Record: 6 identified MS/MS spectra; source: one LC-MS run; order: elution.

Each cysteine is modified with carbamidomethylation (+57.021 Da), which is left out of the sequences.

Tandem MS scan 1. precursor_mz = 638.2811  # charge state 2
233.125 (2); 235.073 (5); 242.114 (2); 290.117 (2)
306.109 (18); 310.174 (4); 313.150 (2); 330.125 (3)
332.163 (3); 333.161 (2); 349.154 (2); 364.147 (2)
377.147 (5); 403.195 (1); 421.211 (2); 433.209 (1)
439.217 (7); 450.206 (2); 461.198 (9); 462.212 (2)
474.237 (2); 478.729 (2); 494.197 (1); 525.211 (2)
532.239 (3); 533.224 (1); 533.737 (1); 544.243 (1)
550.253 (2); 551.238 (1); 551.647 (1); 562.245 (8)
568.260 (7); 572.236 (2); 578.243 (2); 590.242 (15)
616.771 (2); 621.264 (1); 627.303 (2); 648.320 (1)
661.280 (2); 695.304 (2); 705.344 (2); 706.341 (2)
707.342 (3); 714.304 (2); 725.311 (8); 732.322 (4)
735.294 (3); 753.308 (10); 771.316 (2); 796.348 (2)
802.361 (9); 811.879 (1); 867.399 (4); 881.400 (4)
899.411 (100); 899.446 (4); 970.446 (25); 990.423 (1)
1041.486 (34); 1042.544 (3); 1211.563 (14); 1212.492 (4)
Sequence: SM[+15.9949]AAPYAEEYK
Probability: 0.99
Runners-up: nothing close
Ion assignments:
899.411: y7
1041.486: y9
970.446: y8
306.109: b3
590.242: internal-PYAEE
753.308: internal-PYAEEY
461.198: internal-PYAE
802.361: y6
568.260: y4
439.217: y3
235.073: b2
377.147: b4
881.400: y7-H2O
310.174: y2
330.125: internal-AEE
364.147: internal-YAE
450.206: y7^2
242.114: b3-CH4SO
290.117: internal-M[+15.9949]AA
550.253: y4-H2O
313.150: b4-CH4SO
421.211: y3-H2O
349.154: a4
403.195: internal-AAPY
551.238: y4-NH3

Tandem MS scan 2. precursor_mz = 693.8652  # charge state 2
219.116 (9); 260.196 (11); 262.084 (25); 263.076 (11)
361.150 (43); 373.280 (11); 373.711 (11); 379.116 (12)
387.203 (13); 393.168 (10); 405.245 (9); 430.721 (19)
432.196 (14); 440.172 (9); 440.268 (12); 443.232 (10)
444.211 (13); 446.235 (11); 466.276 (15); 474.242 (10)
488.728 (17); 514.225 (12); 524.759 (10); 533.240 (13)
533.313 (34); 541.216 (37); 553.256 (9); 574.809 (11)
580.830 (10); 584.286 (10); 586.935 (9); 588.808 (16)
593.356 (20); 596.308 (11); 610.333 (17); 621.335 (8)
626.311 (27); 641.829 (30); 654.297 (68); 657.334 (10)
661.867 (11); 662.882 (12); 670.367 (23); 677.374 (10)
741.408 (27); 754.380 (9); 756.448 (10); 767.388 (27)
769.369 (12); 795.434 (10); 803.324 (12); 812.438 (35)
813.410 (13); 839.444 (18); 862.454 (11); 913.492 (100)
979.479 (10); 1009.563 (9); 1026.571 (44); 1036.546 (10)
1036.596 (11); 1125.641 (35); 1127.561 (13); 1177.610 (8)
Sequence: NM[+15.9949]VLTAAHCLIK
Probability: 0.99
Runners-up: nothing close
Ion assignments:
913.492: y8
1026.571: y9
361.150: b3
812.438: y7
1125.641: y10
533.313: y4
741.408: y6
262.084: b2
670.367: y5
387.203: internal-CLI
260.196: y2
373.280: y3
661.867: prec-CH4SO^2
474.242: b4
440.172: internal-AAHC
1009.563: y9-NH3

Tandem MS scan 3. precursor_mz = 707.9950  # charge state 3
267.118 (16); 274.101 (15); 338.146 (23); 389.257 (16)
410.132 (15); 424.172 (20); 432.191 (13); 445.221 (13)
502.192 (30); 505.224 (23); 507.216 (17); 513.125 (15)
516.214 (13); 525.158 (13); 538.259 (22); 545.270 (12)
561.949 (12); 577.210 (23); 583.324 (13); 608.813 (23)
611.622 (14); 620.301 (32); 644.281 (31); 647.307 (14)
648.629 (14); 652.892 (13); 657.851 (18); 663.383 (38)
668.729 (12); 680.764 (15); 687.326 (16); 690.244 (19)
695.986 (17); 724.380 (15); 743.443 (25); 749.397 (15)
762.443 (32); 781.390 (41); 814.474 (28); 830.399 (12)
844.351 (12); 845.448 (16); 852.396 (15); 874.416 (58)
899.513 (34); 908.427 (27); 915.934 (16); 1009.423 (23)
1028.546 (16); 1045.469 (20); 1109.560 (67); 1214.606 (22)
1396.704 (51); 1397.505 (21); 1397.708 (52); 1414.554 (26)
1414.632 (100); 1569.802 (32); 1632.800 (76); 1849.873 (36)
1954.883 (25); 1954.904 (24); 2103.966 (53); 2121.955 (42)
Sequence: TGDTDAM[+15.9949]TVDAEHVFQAGLK
Probability: 0.90
Runners-up: nothing close
Ion assignments:
1632.800: y15
874.416: y16^2
1397.708: y13-NH3
1396.704: y13-H2O
2121.955: prec
781.390: y14^2
663.383: y6
899.513: y8
762.443: y7
338.146: internal-AEH
1214.606: y11
690.244: b7-H2O
915.934: y17-H2O^2
1028.546: y9
680.764: b13^2
274.101: b3

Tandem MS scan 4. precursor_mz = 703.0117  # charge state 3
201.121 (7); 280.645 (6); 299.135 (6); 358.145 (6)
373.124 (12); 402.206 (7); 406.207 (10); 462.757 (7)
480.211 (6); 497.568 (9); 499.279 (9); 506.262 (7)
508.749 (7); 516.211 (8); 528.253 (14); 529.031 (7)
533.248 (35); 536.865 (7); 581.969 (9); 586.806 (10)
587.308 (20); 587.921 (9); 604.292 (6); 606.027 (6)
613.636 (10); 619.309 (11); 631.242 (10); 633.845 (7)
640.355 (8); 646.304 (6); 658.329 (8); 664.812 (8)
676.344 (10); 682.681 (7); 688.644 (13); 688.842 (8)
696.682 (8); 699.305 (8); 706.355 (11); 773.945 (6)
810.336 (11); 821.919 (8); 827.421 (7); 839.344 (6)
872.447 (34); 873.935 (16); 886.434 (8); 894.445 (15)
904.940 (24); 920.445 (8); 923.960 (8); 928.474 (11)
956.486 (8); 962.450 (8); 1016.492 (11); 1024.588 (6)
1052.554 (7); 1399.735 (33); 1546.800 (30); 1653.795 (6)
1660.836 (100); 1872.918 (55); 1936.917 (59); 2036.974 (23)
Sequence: AVEM[+15.9949]NFNLRPICIPCTR
Probability: 0.90
Runners-up: nothing close
Ion assignments:
1660.836: y13
1936.917: y15
1872.918: y15-CH4SO
533.248: y4
1399.735: y11
1546.800: y12
1016.492: y8
586.806: y9^2
821.919: y13-H2O^2
827.421: b14-H2O^2
508.749: y8^2
1653.795: b14-H2O

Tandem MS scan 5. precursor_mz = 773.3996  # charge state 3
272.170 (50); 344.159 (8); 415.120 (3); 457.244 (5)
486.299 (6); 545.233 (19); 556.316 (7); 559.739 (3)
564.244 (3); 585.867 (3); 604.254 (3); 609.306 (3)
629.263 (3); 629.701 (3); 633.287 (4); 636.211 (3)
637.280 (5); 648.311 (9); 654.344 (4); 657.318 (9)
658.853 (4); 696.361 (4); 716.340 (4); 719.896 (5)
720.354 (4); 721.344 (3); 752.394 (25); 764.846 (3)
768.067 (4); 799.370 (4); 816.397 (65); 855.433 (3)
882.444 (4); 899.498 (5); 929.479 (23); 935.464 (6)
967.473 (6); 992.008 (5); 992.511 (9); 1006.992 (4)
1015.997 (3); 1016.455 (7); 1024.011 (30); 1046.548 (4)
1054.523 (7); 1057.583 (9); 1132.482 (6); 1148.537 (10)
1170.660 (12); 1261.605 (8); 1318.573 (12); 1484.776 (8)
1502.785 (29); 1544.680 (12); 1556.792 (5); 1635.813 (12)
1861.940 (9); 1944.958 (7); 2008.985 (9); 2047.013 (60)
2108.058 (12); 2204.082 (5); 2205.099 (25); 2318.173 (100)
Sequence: LPVM[+15.9949]VQYADDLKLPANFDPR
Probability: 0.99
Runners-up: nothing close
Ion assignments:
2318.173: prec
816.397: y7
2047.013: b18
272.170: y2
1024.011: b18^2
1502.785: b13
2205.099: y19
929.479: y8
545.233: internal-PANFD
1170.660: y10
2108.058: y18
1148.537: b10
1861.940: y16
1057.583: y9
2008.985: y17
648.311: y5
1261.605: b11
1484.776: b13-H2O
556.316: b5
1054.523: y18^2
457.244: b4
799.370: y7-NH3

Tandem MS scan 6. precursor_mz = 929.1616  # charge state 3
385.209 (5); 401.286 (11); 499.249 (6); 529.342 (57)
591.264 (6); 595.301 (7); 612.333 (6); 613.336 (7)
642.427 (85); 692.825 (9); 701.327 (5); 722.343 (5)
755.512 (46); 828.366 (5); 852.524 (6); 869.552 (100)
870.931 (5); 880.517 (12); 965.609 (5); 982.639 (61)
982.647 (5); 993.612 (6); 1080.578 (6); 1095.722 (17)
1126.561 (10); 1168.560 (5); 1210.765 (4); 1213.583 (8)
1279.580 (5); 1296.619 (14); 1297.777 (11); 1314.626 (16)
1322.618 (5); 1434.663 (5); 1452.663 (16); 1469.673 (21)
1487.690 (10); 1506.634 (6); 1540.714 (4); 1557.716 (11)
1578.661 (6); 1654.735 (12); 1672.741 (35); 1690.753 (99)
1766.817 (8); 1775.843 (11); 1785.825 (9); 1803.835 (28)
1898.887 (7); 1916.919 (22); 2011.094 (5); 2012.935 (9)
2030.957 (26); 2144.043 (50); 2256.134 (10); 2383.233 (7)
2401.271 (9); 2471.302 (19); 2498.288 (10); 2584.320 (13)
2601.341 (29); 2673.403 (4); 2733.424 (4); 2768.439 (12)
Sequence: LAEANIYHVDSTSSSDILNLIQLLR
Probability: 0.99
Runners-up: nothing close
Ion assignments:
869.552: y7
1690.753: b16
642.427: y5
982.639: y8
529.342: y4
2144.043: b20
755.512: y6
1672.741: b16-H2O
2601.341: y23
1803.835: b17
2030.957: b19
1916.919: b18
1095.722: y9
1314.626: b12
1296.619: b12-H2O
2584.320: y23-NH3
401.286: y3
1297.777: y11
1557.716: b15-H2O
1775.843: a17
1126.561: b10
2498.288: b23
2012.935: b19-H2O
2401.271: y21
692.825: b13-NH3^2
1785.825: b17-H2O
1213.583: b11
595.301: b6-NH3
1898.887: b18-H2O
2383.233: y21-H2O
612.333: b6
852.524: y7-NH3
499.249: b5
385.209: b4
2011.094: y18
701.327: b13^2
965.609: y8-NH3
1210.765: y10

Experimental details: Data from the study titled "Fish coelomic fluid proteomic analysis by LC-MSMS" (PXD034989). The study characterises the proteome of rainbow trout coelomic fluid and looks for proteins that explain why salmonid eggs stay viable after ovulation. Coelomic fluid from three salmonid species was compared with ovarian fluid from non-salmonid fishes. Rainbow trout coelomic fluid was also fractionated by gel filtration and anion exchange, and the fractions that preserved egg viability were analysed. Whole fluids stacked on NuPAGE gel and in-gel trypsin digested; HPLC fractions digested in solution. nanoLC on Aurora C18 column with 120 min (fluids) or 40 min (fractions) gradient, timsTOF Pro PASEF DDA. Enzyme used for proteolysis: trypsin. The experiment used timsTOF Pro as its mass spectrometer.